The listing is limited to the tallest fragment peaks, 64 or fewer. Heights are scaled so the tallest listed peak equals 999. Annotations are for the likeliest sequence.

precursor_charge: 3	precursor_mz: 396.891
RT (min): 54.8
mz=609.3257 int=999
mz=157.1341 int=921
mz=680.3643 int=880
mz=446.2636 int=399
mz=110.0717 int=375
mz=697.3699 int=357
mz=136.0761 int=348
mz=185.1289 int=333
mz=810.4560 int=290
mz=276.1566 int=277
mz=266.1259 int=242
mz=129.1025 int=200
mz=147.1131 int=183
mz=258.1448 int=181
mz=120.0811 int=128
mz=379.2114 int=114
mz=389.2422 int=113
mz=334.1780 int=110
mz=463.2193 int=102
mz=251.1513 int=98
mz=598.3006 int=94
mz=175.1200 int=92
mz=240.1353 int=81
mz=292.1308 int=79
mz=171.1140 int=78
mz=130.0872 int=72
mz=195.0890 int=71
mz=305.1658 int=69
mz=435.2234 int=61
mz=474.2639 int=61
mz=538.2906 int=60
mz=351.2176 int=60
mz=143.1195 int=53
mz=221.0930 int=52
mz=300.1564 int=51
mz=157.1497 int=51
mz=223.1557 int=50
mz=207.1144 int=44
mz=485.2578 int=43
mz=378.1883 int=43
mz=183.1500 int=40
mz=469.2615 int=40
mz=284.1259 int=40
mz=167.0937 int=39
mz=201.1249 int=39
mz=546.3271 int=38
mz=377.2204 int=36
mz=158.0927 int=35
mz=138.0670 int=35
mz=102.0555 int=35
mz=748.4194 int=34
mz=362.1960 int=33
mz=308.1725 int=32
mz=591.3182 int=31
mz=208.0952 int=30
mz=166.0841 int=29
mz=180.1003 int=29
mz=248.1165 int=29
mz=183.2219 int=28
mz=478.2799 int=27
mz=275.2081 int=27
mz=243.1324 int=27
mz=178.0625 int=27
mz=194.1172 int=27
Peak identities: 175.1200 (y1) | 469.2615 (y3) | 598.3006 (y4) | 697.3699 (y5) | 810.4560 (y6) | 474.2639 (y7++) | 538.2906 (y9++) | 185.1289 (b2) | 379.2114 (b4) | 158.0927 (y1-NH3) | 305.1658 (y2-NH3) | 157.1341 (a2) | 351.2176 (a4) | 266.1259 (AGH internal) | 308.1725 (GHL internal) | 102.0555 (Imm-E) | 110.0717 (Imm-H) | 120.0811 (Imm-F)
Sequences that fit:
1. IAGHLVEFFR | 99%
Matched intensity: 38%
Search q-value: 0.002
Source protein: Acetyl-CoA hydrolase (ACH1, P32316)
Residues: 250-259
Species: Saccharomyces cerevisiae
Neutral mass: 1187.651 Da
Residues the ladder does not order: none

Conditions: Taxon: Saccharomyces cerevisiae. Experimental condition: material: mitochondria; genotype: wild type; method: Orbitrap Exploris 480, DDA positive mode. The digesting enzyme was trypsin. Dissociation method: HCD.